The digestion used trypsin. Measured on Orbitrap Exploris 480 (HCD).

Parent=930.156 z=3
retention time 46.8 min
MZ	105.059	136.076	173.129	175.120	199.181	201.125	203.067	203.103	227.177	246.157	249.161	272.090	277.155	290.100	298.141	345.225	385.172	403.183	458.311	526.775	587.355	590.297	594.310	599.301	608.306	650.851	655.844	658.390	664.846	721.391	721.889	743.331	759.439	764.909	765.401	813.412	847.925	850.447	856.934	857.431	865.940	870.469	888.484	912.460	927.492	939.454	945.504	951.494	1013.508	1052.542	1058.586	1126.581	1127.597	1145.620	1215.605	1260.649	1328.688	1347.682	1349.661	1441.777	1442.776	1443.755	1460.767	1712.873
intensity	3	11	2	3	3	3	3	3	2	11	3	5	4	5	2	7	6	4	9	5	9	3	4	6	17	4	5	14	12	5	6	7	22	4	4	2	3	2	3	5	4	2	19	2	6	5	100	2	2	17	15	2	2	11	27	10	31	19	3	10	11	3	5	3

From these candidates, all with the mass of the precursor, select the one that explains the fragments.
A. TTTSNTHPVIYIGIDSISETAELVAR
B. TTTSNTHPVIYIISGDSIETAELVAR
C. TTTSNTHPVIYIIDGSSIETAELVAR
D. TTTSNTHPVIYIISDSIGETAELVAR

Final answer: D, TTTSNTHPVIYIISDSIGETAELVAR. Matches (b and y ions) = 18 for A, 23 for B, 21 for C and 27 for D.

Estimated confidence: 99%
Assigned peaks:
- 175.120: y1
- 246.157: y2
- 345.225: y3
- 458.311: y4
- 587.355: y5
- 658.390: y6
- 759.439: y7
- 888.484: y8
- 945.504: y9
- 1058.586: y10
- 1145.620: y11
- 1260.649: y12
- 1347.682: y13
- 1460.767: y14
- 203.103: b2
- 743.331: b7
- 939.454: b9
- 1052.542: b10
- 526.775: b10²⁺
- 1215.605: b11
- 608.306: b11²⁺
- 1328.688: b12
- 664.846: b12²⁺
- 1441.777: b13
- 721.391: b13²⁺
- 764.909: b14²⁺
- 865.940: b16²⁺
- 870.469: y8-H2O
- 927.492: y9-H2O
- 599.301: b11-H2O²⁺
- 655.844: b12-H2O²⁺
- 813.412: b15-H2O²⁺
- 856.934: b16-H2O²⁺
- 857.431: b16-NH3²⁺
- 173.129: internal-IS-CO
- 199.181: internal-II-CO
- 201.125: internal-IS
- 203.067: internal-SD
- 227.177: internal-II
- 249.161: internal-IY-CO
- 272.090: internal-SDS-H2O
- 277.155: internal-IY
- 290.100: internal-SDS
- 403.183: internal-ISDS
- 136.076: Y immonium
- 721.889: b13²⁺ M+1
- 1442.776: b13 M+1